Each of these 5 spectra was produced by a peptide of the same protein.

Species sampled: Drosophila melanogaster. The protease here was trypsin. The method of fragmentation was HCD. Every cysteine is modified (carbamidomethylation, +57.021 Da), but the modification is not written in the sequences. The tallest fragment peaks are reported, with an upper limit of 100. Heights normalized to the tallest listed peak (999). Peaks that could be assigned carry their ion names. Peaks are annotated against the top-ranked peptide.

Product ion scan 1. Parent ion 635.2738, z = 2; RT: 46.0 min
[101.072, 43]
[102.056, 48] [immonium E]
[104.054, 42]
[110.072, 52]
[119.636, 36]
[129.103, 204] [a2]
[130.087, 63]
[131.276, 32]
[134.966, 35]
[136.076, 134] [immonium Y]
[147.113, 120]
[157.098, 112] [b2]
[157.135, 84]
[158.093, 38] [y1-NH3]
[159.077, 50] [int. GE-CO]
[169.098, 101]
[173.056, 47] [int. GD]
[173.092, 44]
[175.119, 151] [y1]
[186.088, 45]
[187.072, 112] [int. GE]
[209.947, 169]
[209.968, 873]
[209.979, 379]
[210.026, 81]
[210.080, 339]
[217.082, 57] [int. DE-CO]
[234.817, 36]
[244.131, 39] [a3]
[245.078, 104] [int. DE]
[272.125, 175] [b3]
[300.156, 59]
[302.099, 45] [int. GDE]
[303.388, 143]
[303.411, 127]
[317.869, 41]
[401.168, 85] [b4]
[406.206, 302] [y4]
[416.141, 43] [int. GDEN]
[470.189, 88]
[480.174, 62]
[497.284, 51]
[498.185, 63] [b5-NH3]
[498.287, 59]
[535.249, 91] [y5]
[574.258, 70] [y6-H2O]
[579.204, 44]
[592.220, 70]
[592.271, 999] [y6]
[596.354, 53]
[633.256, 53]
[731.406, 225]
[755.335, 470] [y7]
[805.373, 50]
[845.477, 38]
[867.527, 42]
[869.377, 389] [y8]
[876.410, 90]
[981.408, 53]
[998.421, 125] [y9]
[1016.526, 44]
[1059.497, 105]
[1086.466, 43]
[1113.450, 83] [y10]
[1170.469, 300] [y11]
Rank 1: VGDENYGEGSSR - 99%

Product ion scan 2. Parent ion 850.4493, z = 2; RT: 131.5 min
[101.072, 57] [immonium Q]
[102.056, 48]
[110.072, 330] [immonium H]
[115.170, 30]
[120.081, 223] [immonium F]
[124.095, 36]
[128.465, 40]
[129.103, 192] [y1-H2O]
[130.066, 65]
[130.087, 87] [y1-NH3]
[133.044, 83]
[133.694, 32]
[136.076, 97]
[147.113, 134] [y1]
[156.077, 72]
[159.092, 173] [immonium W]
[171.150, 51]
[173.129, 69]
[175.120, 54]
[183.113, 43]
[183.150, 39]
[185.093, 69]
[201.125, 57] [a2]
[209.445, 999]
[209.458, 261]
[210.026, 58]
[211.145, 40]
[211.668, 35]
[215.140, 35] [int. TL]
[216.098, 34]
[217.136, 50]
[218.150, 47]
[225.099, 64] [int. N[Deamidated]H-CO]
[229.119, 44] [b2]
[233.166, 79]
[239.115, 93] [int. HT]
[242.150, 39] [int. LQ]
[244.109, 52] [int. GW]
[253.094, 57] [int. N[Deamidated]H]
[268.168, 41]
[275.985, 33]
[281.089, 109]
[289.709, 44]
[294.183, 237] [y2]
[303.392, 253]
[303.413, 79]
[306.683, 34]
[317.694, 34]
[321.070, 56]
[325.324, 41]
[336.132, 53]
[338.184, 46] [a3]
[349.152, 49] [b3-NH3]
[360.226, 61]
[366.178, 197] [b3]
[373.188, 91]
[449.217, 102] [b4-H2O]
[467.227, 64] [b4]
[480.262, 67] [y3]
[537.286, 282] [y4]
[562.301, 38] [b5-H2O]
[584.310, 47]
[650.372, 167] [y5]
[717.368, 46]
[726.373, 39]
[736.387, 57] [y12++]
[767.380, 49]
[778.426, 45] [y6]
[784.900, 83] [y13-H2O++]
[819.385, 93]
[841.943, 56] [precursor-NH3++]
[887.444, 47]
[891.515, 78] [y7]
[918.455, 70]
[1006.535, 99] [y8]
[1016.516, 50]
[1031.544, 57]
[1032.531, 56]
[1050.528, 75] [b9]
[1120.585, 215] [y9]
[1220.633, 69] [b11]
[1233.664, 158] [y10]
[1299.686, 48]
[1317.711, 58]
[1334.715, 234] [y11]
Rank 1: LN[Deamidated]HTLNDLQIGWFK - 95%

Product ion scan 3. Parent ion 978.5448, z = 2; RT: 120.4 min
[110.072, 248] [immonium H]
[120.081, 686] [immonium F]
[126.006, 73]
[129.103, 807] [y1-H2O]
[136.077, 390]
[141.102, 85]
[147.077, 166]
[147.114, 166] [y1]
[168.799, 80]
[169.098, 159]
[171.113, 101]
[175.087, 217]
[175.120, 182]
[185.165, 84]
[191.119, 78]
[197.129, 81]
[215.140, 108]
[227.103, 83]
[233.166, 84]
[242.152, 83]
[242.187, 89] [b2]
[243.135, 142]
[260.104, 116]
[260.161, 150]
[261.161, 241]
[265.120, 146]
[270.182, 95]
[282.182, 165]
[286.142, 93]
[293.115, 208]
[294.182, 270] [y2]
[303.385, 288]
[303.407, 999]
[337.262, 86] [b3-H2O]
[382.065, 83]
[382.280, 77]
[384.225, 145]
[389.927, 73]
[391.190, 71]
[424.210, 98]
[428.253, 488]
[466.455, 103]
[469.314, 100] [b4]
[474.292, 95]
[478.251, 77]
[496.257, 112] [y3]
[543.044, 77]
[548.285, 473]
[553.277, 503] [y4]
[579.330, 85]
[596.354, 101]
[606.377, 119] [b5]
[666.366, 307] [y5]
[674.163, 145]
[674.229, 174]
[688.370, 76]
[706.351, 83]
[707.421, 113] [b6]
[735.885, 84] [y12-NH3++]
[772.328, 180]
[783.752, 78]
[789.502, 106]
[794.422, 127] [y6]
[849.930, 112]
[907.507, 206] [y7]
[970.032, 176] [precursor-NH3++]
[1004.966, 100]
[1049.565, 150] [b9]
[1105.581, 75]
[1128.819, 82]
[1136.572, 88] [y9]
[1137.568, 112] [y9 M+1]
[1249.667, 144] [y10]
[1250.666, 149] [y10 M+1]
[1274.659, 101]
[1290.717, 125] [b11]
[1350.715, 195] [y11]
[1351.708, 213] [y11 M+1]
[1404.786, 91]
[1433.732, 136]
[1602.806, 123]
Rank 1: IKLNHTLNDLQIGW[Oxidation]FK - 90%

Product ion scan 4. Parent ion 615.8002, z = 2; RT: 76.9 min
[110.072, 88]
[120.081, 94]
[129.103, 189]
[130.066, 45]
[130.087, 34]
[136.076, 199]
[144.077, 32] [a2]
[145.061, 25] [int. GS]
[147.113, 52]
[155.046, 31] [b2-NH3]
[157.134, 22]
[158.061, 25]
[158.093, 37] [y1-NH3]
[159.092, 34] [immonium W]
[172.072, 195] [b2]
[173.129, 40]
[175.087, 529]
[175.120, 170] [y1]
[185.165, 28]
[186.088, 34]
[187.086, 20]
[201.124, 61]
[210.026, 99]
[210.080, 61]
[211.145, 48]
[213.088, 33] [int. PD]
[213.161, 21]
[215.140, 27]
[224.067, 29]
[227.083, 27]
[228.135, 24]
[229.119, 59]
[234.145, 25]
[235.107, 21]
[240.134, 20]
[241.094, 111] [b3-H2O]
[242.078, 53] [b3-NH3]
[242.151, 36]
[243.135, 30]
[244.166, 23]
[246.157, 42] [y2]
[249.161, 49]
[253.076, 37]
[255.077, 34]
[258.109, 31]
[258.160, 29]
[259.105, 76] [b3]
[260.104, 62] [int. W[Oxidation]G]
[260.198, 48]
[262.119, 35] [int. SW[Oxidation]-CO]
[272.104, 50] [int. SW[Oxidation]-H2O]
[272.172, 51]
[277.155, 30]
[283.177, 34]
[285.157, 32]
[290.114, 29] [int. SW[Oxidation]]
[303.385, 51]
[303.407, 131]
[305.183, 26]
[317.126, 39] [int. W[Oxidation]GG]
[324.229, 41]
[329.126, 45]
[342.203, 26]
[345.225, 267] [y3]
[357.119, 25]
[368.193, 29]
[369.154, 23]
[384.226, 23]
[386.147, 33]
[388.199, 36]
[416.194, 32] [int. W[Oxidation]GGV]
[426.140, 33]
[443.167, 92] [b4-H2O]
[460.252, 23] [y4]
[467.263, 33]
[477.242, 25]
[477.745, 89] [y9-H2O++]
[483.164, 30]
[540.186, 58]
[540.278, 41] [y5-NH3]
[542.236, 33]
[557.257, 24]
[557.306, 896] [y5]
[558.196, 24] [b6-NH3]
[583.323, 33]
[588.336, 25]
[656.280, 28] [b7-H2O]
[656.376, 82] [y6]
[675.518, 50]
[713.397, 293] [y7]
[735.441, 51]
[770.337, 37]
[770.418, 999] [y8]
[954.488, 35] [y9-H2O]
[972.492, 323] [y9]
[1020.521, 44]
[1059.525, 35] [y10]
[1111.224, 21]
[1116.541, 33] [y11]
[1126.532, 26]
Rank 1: NGSW[Oxidation]GGVPDVAR - 90%

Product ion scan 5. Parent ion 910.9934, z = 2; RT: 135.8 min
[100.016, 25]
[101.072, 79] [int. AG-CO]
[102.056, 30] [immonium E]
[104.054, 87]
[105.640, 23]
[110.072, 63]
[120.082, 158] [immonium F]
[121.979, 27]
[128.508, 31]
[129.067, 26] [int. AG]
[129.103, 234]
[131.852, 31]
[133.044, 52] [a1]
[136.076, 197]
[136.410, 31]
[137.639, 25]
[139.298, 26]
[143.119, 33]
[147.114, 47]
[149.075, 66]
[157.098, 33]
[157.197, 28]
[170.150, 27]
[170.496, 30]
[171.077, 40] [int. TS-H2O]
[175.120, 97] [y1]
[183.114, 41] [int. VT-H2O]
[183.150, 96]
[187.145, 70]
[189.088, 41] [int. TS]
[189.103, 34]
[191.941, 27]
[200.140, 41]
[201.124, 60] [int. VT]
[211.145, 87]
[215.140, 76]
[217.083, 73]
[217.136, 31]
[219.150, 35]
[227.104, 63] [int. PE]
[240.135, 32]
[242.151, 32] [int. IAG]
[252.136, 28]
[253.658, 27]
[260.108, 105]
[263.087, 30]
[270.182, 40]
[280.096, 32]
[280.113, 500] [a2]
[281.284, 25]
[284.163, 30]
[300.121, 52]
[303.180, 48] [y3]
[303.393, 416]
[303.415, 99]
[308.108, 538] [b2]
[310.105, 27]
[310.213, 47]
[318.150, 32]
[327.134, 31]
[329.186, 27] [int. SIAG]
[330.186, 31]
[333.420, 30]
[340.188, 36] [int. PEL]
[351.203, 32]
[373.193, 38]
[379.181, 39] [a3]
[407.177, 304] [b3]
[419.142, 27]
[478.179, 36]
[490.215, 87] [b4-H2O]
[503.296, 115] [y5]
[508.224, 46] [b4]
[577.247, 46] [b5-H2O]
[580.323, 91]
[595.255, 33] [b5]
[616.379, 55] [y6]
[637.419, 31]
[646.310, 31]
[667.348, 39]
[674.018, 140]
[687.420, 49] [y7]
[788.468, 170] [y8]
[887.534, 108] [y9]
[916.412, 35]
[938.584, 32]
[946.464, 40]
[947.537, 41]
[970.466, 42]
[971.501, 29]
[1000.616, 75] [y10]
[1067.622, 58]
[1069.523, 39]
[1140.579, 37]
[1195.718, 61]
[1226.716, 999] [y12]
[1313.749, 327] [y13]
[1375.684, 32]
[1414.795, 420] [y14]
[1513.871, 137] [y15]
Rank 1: CFVTSPELVTALSIAGR - 90%

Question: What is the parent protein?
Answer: Aconitate hydratase, mitochondrial (mAcon1, Q9VIE8).

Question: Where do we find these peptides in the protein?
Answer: CFVTSPELVTALSIAGR (496-512), NGSWGGVPDVAR (645-656), VGDENYGEGSSR (668-679), IKLNHTLNDLQIGWFK (759-774), LNHTLNDLQIGWFK (761-774).

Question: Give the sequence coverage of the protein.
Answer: Covered: 57 of 787 residues = 7%.